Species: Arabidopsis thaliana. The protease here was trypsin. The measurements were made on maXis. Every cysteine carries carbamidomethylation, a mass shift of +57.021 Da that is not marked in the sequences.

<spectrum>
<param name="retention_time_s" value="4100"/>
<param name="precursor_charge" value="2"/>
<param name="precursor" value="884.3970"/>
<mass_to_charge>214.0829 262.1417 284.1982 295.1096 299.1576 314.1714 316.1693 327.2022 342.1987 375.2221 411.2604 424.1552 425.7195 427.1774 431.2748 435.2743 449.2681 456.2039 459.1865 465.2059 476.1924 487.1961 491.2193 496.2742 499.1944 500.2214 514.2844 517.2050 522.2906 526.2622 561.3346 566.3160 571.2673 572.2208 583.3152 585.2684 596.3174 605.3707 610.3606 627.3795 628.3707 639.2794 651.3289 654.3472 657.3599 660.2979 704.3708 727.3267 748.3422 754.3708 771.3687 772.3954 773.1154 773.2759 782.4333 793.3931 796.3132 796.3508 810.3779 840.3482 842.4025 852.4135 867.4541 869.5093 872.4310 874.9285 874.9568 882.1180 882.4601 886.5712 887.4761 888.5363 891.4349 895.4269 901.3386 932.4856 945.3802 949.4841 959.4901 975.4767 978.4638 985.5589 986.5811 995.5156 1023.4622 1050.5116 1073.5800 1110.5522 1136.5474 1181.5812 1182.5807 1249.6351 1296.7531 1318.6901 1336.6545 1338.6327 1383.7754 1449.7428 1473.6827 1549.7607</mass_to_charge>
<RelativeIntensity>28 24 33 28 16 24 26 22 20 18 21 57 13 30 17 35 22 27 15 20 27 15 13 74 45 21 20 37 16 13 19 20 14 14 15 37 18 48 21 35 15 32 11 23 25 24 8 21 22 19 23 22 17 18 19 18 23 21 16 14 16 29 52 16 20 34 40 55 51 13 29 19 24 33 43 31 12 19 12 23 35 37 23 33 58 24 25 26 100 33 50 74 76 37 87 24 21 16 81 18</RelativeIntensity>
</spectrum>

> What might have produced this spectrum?
FM[Oxidation]EYADQMMGLFLR (99%)

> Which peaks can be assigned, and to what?
295.1096 → b2
424.1552 → b3
425.7195 → y7-NH3++
435.2743 → y3
605.3707 → y5
773.2759 → b6
867.4541 → y7
901.3386 → b7
995.5156 → y8
1110.5522 → y9
1181.5812 → y10
1473.6827 → y12

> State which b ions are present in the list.
b2, b3, b6 and b7.

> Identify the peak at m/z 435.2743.
The peak at m/z 435.2743 comes from y3, that is, the last 3 residues (FLR), charge 1+.

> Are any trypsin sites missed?
It has none.

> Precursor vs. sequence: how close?
A theoretical m/z of 884.3988 puts the error at -2.0 ppm.